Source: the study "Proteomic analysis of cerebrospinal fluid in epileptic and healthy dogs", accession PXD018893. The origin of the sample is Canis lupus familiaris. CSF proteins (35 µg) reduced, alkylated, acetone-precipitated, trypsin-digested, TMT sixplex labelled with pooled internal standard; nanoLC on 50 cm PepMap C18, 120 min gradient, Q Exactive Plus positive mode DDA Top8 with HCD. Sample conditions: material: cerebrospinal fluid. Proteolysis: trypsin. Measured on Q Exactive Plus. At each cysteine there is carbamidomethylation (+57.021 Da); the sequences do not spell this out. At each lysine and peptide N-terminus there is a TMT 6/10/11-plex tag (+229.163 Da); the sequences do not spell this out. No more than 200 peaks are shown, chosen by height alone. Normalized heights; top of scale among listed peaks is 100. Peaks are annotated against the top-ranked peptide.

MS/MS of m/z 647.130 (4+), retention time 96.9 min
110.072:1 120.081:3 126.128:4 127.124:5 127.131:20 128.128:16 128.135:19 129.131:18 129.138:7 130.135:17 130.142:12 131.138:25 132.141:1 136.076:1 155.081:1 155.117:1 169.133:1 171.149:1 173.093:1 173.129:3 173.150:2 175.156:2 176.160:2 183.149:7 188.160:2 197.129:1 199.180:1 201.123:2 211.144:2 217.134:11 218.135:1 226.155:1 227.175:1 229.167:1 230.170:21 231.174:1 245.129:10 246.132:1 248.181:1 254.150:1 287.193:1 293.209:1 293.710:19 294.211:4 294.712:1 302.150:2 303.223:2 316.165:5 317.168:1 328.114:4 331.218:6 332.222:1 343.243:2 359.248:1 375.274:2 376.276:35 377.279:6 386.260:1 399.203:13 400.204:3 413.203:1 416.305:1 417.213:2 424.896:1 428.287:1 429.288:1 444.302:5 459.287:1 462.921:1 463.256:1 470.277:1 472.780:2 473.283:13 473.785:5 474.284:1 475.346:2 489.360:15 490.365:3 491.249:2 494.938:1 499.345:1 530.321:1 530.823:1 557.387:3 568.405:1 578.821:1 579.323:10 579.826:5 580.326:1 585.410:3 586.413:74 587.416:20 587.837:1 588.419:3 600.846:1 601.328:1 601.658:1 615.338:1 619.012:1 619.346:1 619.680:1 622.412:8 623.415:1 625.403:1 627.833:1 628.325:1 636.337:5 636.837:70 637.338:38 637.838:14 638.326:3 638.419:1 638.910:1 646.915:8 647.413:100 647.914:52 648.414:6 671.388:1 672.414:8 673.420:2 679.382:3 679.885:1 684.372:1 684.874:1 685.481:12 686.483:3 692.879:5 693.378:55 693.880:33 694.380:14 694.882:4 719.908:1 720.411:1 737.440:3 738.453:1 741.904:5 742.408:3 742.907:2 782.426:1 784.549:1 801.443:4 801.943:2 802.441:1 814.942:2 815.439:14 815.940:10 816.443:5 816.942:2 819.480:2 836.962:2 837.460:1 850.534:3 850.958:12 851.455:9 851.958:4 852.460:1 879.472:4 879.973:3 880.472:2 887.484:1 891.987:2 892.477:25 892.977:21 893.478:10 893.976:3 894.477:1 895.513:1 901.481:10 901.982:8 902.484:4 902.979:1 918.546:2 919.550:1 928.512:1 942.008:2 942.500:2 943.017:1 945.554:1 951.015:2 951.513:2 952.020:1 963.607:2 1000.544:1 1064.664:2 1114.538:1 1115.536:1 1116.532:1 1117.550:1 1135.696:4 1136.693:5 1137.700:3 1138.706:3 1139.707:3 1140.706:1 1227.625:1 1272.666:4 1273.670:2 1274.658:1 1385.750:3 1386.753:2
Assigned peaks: 376.276 is y1 +K, 489.360 is y2 +L, 586.413 is y3 +P, 293.710 is y3^2, 685.481 is y4 +V, 343.243 is y4^2, 784.549 is y5 +V, 331.218 is b1 +T, 491.249 is b2 +C, 945.554 is b4 +PK, 473.283 is b4^2, 579.323 is b6^2 +PD, 1272.666 is b7 +D, 636.837 is b7^2, 1385.750 is b8 +I, 693.378 is b8^2, 741.904 is b9^2 +P, 815.439 is b10^2 +F, 850.958 is b11^2 +A, 901.481 is b12^2 +T, 951.015 is b13^2 +V, 1000.544 is b14^2 +V, 359.248 is y1-NH3, 568.405 is y3-H2O, 627.833 is b7-H2O^2, 628.325 is b7-NH3^2, 684.372 is b8-H2O^2, 892.477 is b12-H2O^2, 942.008 is b13-H2O^2, 303.223 is a1, 463.256 is a2, 155.081 is internal AT-H2O, 169.133 is internal VP-CO, 173.093 is internal AT, 173.129 is internal TV-CO, 183.149 is internal IP-CO, 197.129 is internal VP, 201.123 is internal TV, 211.144 is internal IP, 217.134 is internal PF-CO, 245.129 is internal PF, 316.165 is internal PFA, 328.114 is internal PDD, 417.213 is internal PFAT, 782.426 is internal PKPDD, 895.513 is internal PKPDDI, 120.081 is imm F, 230.170 is cleaved tag, 126.128 is reporter, 127.124 is reporter, 127.131 is reporter, 128.128 is reporter, 128.135 is reporter, 129.131 is reporter, 129.138 is reporter, 130.135 is reporter, 130.142 is reporter, 131.138 is reporter, 132.141 is reporter iso1, 218.135 is internal PF-CO iso1, 231.174 is cleaved tag iso1, 246.132 is internal PF iso1, 294.211 is y3^2 iso1, 294.712 is y3^2 iso2, 317.168 is internal PFA iso1, 332.222 is b1 iso1, 377.279 is y1 iso1, 473.785 is b4^2 iso1, 474.284 is b4^2 iso2, 490.365 is y2 iso1, 579.826 is b6^2 iso1, 580.326 is b6^2 iso2, 587.416 is y3 iso1, 588.419 is y3 iso2, 637.338 is b7^2 iso1, 637.838 is b7^2 iso2, 684.874 is b8-H2O^2 iso1, 686.483 is y4 iso1, 693.880 is b8^2 iso1, 694.380 is b8^2 iso2, 694.882 is b8^2 iso3, 742.408 is b9^2 iso1, 742.907 is b9^2 iso2, 815.940 is b10^2 iso1, 816.443 is b10^2 iso2, 816.942 is b10^2 iso3, 851.455 is b11^2 iso1, 851.958 is b11^2 iso2, 852.460 is b11^2 iso3, 892.977 is b12-H2O^2 iso1, 893.478 is b12-H2O^2 iso2, 893.976 is b12-H2O^2 iso3, 901.982 is b12^2 iso1, 902.484 is b12^2 iso2, 902.979 is b12^2 iso3, 951.513 is b13^2 iso1, 952.020 is b13^2 iso2, 1273.670 is b7 iso1, 1386.753 is b8 iso1
Assignment: TCPKPDDIPFATVVPLK
Probability correct: 99%
Mods: only the fixed ones
Molecular formula: C111[13C]12H200N23[15N]3O31S
Monoisotopic mass: 2584.4907 Da
Share of listed intensity explained: 72%
Source protein: Beta-2-glycoprotein 1 (APOH, P33703)
Position in protein: 22-38
Stretches of unproven order: P3-K4, P5-D6
Another precursor seems to contribute: TLIDFVK, 2+, precursor 647.41. Ions: 444.302 is b2, 475.346 is y2, 557.387 is b3, 622.412 is y3, 672.414 is b4, 737.440 is y4, 819.480 is b5, 918.546 is b6, 963.607 is y6